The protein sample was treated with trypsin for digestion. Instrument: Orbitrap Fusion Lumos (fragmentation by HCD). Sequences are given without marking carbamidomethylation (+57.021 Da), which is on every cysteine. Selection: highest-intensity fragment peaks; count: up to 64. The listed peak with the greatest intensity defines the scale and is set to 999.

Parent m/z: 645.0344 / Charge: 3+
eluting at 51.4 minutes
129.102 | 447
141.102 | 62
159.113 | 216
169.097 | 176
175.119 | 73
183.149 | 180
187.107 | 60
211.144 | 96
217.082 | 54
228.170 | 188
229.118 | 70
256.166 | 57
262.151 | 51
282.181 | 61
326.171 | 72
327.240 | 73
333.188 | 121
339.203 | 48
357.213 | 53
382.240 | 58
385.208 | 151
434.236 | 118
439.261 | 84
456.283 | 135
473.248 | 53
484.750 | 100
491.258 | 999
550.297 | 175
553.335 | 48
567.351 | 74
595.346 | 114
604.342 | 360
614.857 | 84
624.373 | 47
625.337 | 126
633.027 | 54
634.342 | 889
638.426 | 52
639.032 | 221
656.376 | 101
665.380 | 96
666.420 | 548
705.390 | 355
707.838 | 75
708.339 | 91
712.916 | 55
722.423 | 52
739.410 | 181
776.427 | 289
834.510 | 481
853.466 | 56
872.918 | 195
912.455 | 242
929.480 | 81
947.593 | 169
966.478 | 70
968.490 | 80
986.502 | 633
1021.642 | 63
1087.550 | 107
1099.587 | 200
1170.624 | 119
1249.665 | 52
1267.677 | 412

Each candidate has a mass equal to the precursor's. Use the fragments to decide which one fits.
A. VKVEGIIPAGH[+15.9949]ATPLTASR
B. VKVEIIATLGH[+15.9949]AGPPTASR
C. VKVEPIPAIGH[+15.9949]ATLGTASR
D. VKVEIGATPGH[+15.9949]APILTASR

Selected: C, VKVEPIPAIGH[+15.9949]ATLGTASR. For the b and y ions, the match counts are 9 for A, 10 for B, 27 for C and 9 for D.

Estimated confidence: high, 90%
Fragment ions:
| m/z | ion |
|---|---|
| 141.102 | PA-CO internal |
| 169.097 | PA internal |
| 175.119 | y1+ |
| 211.144 | b2-NH3+ |
| 228.170 | b2+ |
| 229.118 | VE internal |
| 262.151 | y2+ |
| 282.181 | IPA internal |
| 326.171 | VEP internal |
| 327.240 | b3+ |
| 333.188 | y3+ |
| 339.203 | PAIG internal |
| 357.213 | KVE internal |
| 382.240 | b7++ |
| 434.236 | y4+ |
| 456.283 | b4+ |
| 473.248 | y5-H2O+ |
| 484.750 | y10-H2O++ |
| 491.258 | y5+ |
| 550.297 | y11++ |
| 553.335 | b5+ |
| 604.342 | y6+ |
| 614.857 | b12++ |
| 625.337 | y13-H2O++ |
| 634.342 | y13++ |
| 638.426 | a6+ |
| 639.032 | prec-H2O+++ |
| 656.376 | b13-H2O++ |
| 665.380 | b13++ |
| 666.420 | b6+ |
| 705.390 | y7+ |
| 712.916 | b14-H2O++ |
| 739.410 | y15++ |
| 776.427 | y8+ |
| 834.510 | b8+ |
| 853.466 | y17++ |
| 912.455 | y9-NH3+ |
| 929.480 | y9+ |
| 947.593 | b9+ |
| 968.490 | y10-H2O+ |
| 986.502 | y10+ |
| 1099.587 | y11+ |
| 1170.624 | y12+ |
| 1249.665 | y13-H2O+ |
| 1267.677 | y13+ |